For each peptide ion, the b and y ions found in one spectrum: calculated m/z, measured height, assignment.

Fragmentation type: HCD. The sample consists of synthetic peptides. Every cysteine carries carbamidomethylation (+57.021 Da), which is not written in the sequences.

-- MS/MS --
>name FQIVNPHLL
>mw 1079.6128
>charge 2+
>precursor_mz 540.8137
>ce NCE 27
"m/z","intensité","attribution"
"132.1019","2","y1"
"245.1860","3","y2"
"276.1343","100","b2"
"382.2449","14","y3"
"389.2183","21","b3"
"418.7243","5","b7 2+"
"467.2794","5","y8 2+"
"475.2664","5","b8 2+"
"479.2976","32","y4"
"488.2867","4","b4"
"593.3406","19","y5"
"602.3297","3","b5"
"692.4090","41","y6"
"805.4930","84","y7"
"836.4413","2","b7"
"933.5516","3","y8"

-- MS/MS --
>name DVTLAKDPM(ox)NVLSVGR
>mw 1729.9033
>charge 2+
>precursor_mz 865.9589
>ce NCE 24
"m/z","intensité","attribution"
"175.1190","4","y1"
"215.1026","3","b2"
"232.1404","14","y2"
"316.1503","25","b3"
"331.2088","5","y3"
"418.2408","14","y4"
"429.2344","26","b4"
"500.2715","41","b5"
"531.3250","9","y5"
"616.3268","23","y11 2+"
"628.3665","4","b6"
"630.3933","3","y6"
"651.8453","20","y12 2+"
"708.3874","15","y13 2+"
"743.3934","95","b7"
"758.9113","31","y14 2+"
"808.4454","22","y15 2+"
"988.5244","100","y9"
"1103.5514","62","y10"
"1231.6464","26","y11"
"1302.6835","19","y12"
"1313.6770","3","b12"

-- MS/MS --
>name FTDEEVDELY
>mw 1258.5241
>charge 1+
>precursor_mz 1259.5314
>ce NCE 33
"m/z","intensité","attribution"
"182.0812","9","y1"
"249.1234","51","b2"
"295.1652","11","y2"
"364.1503","75","b3"
"493.1929","100","b4"
"622.2355","98","b5"
"721.3039","26","b6"
"836.3309","26","b7"
"965.3735","9","b8"

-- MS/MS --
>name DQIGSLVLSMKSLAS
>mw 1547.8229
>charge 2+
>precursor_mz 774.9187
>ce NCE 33
"m/z","intensité","attribution"
"106.0499","3","y1"
"177.0870","8","y2"
"244.0928","100","b2"
"357.1768","11","b3"
"414.1983","5","b4"
"501.2303","4","b5"
"505.2980","12","y5"
"568.3232","2","y11 2+"
"614.3144","4","b6"
"636.3385","6","y6"
"713.3828","6","b7"
"723.3705","13","y7"
"826.4669","2","b8"
"836.4546","12","y8"
"935.5230","7","y9"
"1048.6071","3","y10"
"1135.6392","3","y11"
"1192.6606","7","y12"
"1259.6664","3","b12"
"1305.7446","2","y13"

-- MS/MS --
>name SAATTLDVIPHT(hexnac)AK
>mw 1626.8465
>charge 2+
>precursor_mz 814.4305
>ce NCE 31
"m/z","intensité","attribution"
"159.0764","100","b2"
"218.1499","14","y2"
"230.1135","97","b3"
"331.1612","75","b4"
"432.2089","13","b5"
"545.2930","18","b6"
"660.3199","50","b7"
"741.3777","54","b13 2+"
"756.3887","94","y5"
"759.3883","15","b8"
"869.4727","20","y6"
"1083.5681","40","y8"
"1196.6521","64","y9"
"1297.6998","18","y10"

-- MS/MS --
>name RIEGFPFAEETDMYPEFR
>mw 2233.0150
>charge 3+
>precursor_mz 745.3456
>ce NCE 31
"m/z","intensité","attribution"
"175.1190","15","y1"
"226.1186","2","y3 2+"
"274.6450","9","y4 2+"
"322.1874","25","y2"
"350.6925","26","b6 2+"
"399.2350","8","b3"
"424.2267","6","b7 2+"
"451.2299","3","y3"
"456.2565","3","b4"
"459.7452","12","b8 2+"
"524.2665","9","b9 2+"
"548.2827","100","y4"
"588.7878","3","b10 2+"
"603.3250","91","b5"
"639.3117","3","b11 2+"
"711.3461","53","y5"
"842.3865","47","y6"
"847.4461","53","b7"
"918.4832","46","b8"
"957.4135","45","y7"
"1047.5258","38","b9"
"1058.4612","38","y8"
"1176.5684","11","b10"
"1187.5038","16","y9"
"1316.5464","9","y10"
"1387.5835","3","y11"
"1392.6431","19","b12"
"1523.6835","3","b13"

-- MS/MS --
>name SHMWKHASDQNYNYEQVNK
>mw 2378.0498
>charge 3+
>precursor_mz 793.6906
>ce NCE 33
"m/z","intensité","attribution"
"147.1128","13","y1"
"225.0982","100","b2"
"261.1557","38","y2"
"356.1387","40","b3"
"360.2242","16","y3"
"439.7081","7","b7 2+"
"483.2242","2","b8 2+"
"488.2827","12","y4"
"540.7376","14","b9 2+"
"542.2180","8","b4"
"604.7669","9","b10 2+"
"617.3253","13","y5"
"661.7884","21","b11 2+"
"670.3130","6","b5"
"743.3201","9","b12 2+"
"780.3887","12","y6"
"800.3415","20","b13 2+"
"855.3793","11","y14 2+"
"878.4090","7","b7"
"881.8732","8","b14 2+"
"894.4316","27","y7"
"919.4268","3","y15 2+"
"946.3945","14","b15 2+"
"1010.4238","9","b16 2+"
"1012.4665","8","y16 2+"
"1057.4949","14","y8"
"1077.9867","20","y17 2+"
"1080.4680","3","b9"
"1171.5378","8","y9"
"1572.6925","3","y13"

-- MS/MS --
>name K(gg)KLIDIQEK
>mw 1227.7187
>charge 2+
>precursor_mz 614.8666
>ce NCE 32
"m/z","intensité","attribution"
"147.1128","33","y1"
"276.1554","36","y2"
"356.7213","5","b5 2+"
"371.2401","54","b2"
"373.2082","21","y6 2+"
"404.2140","19","y3"
"413.2633","3","b6 2+"
"477.2926","3","b7 2+"
"484.3242","26","b3"
"493.7977","6","y8 2+"
"517.2980","50","y4"
"597.4083","20","b4"
"632.3250","36","y5"
"712.4352","53","b5"
"745.4091","36","y6"
"825.5193","36","b6"
"858.4931","100","y7"
"953.5778","20","b7"
"986.5881","29","y8"
"1082.6205","16","b8"

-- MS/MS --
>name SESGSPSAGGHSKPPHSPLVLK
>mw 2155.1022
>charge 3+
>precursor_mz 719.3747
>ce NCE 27
"m/z","intensité","attribution"
"147.1128","3","y1"
"217.0819","41","b2"
"260.1969","3","y2"
"304.1139","10","b3"
"359.2653","1","y3"
"361.1354","3","b4"
"448.1674","11","b5"
"494.3029","14","y9 2+"
"569.4021","3","y5"
"585.2627","1","b13 2+"
"601.8664","1","y11 2+"
"633.7891","1","b14 2+"
"656.4341","2","y6"
"670.3959","2","y12 2+"
"698.9066","2","y13 2+"
"727.4174","8","y14 2+"
"762.9359","6","y15 2+"
"806.4519","7","y16 2+"
"854.9783","100","y17 2+"
"898.4943","11","y18 2+"
"927.0051","22","y19 2+"
"948.9636","4","b20 2+"
"970.5211","81","y20 2+"
"987.5986","14","y9"
"1005.5056","6","b21 2+"
"1041.4232","1","b12"
"1169.5182","4","b13"

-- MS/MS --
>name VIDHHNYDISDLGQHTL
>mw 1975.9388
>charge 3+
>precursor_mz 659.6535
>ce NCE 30
"m/z","intensité","attribution"
"132.1019","3","y1"
"213.1598","9","b2"
"233.1496","5","y2"
"328.1867","2","b3"
"334.6899","2","y6 2+"
"358.6774","11","b6 2+"
"370.2085","23","y3"
"440.2090","10","b7 2+"
"465.2456","3","b4"
"497.7225","100","b8 2+"
"554.2645","10","b9 2+"
"555.2885","26","y5"
"597.7805","6","b10 2+"
"602.3045","7","b5"
"655.2940","19","b11 2+"
"668.3726","16","y6"
"711.8361","1","b12 2+"
"716.3475","7","b6"
"740.3468","4","b13 2+"
"756.8575","2","y13 2+"
"783.3995","12","y7"
"825.3870","3","y14 2+"
"870.4316","29","y8"
"879.4108","3","b7"
"882.9005","4","y15 2+"
"939.4424","3","y16 2+"
"983.5156","5","y9"
"994.4377","24","b8"
"1098.5426","4","y10"
"1107.5217","4","b9"
"1309.5808","3","b11"

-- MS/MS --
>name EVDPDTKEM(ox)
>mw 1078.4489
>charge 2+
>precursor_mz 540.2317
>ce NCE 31
"m/z","intensité","attribution"
"166.0532","10","y1"
"229.1183","14","b2"
"295.0958","3","y2"
"344.1452","4","b3"
"368.6627","100","y6 2+"
"423.1908","9","y3"
"426.1762","23","y7 2+"
"524.2385","22","y4"
"639.2654","21","y5"
"736.3182","72","y6"
"851.3452","31","y7"
"914.4102","1","b8"

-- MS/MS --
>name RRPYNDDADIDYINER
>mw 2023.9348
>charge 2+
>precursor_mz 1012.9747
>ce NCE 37
"m/z","intensité","attribution"
"175.1190","42","y1"
"304.1616","8","y2"
"313.2095","10","b2"
"531.2885","7","y4"
"552.2469","9","b9 2+"
"666.3024","20","b11 2+"
"687.3685","5","b5"
"694.3519","100","y5"
"747.8340","5","b12 2+"
"802.3954","13","b6"
"917.4224","7","b7"
"922.4629","36","y7"
"925.9188","9","b15 2+"
"934.9241","15","y15 2+"
"1108.5270","26","y9"
"1223.5538","18","y10"
"1712.7399","10","y14"